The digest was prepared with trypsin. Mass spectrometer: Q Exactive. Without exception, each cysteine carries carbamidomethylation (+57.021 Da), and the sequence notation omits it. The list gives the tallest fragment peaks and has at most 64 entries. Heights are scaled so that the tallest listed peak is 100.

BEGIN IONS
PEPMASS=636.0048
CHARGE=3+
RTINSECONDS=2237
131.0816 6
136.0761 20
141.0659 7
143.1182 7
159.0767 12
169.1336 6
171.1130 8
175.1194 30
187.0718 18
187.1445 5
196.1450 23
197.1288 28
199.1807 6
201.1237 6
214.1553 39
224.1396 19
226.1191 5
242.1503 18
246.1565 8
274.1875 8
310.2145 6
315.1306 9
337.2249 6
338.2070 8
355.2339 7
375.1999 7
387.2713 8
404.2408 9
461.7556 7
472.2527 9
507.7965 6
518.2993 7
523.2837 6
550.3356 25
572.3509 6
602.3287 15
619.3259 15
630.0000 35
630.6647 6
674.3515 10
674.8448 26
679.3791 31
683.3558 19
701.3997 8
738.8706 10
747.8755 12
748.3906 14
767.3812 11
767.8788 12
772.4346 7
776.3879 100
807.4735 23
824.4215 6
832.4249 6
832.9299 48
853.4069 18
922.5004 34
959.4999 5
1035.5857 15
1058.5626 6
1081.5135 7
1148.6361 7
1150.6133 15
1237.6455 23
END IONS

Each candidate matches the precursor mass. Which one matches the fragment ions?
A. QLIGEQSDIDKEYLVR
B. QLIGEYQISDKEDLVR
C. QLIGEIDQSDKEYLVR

Choice A (QLIGEQSDIDKEYLVR). The b and y ions that match come to 20 for A, 10 for B and 15 for C.

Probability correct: 99%
Ions assigned:
- 136.0761: immonium Y
- 143.1182: int IG-CO
- 159.0767: int GE-CO
- 171.1130: int IG
- 175.1194: y1
- 187.0718: int GE
- 214.1553: a2
- 224.1396: b2-H2O
- 242.1503: b2
- 274.1875: y2
- 315.1306: int GEQ
- 337.2249: b3-H2O
- 338.2070: b3-NH3
- 355.2339: b3
- 387.2713: y3
- 404.2408: y6 2+
- 461.7556: y7 2+
- 518.2993: y8 2+
- 523.2837: b5-H2O
- 550.3356: y4
- 619.3259: y10 2+
- 630.0000: precursor-H2O 3+
- 674.3515: y11-H2O 2+
- 674.8448: y11-NH3 2+
- 679.3791: y5
- 683.3558: y11 2+
- 738.8706: y12-H2O 2+
- 747.8755: y12 2+
- 767.3812: y13-H2O 2+
- 767.8788: y13-NH3 2+
- 776.3879: y13 2+
- 807.4735: y6
- 824.4215: y14-NH3 2+
- 832.9299: y14 2+
- 853.4069: b8-H2O
- 922.5004: y7
- 1035.5857: y8
- 1081.5135: b10-H2O
- 1150.6133: y9
- 1237.6455: y10